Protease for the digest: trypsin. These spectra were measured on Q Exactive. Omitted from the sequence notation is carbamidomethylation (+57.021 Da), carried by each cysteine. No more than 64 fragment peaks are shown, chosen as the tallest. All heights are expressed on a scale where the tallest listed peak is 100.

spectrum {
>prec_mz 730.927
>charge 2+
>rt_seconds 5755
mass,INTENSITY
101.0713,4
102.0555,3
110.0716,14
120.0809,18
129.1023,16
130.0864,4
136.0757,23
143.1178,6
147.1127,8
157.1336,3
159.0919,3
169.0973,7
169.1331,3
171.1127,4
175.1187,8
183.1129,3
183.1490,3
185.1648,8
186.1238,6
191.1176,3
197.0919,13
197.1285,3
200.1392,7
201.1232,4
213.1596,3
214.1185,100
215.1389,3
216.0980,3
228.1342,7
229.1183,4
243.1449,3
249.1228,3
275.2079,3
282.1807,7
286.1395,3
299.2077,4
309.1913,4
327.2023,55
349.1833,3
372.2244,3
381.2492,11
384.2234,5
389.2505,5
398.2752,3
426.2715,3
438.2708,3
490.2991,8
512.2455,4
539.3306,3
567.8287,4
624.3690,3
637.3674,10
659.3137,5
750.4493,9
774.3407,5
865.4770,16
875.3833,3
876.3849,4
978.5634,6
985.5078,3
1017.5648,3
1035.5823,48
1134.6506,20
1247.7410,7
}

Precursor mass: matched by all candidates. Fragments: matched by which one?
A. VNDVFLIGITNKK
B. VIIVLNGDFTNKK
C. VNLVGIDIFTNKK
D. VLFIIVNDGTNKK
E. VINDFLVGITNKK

C. Matched ions (b and y): 7 for A, 6 for B, 16 for C, 5 for D and 8 for E.

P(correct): 0.99
Interpreted peaks:
147.1127	y1
275.2079	y2
389.2505	y3
490.2991	y4
637.3674	y5
750.4493	y6
865.4770	y7
978.5634	y8
1035.5823	y9
1134.6506	y10
567.8287	y10^2+
1247.7410	y11
624.3690	y11^2+
214.1185	b2
327.2023	b3
426.2715	b4
129.1023	y1-H2O
130.0864	y1-NH3
372.2244	y3-NH3
1017.5648	y9-H2O
197.0919	b2-NH3
309.1913	b3-H2O
186.1238	a2
299.2077	a3
398.2752	a4
143.1178	internal-GI-CO
171.1127	internal-GI
185.1648	internal-LV-CO
200.1392	internal-NL-CO
201.1232	internal-ID-CO
213.1596	internal-LV
216.0980	internal-TN
228.1342	internal-NL
229.1183	internal-ID
243.1449	internal-NK
249.1228	internal-FT
286.1395	internal-GID
384.2234	internal-NLVG
120.0809	immonium F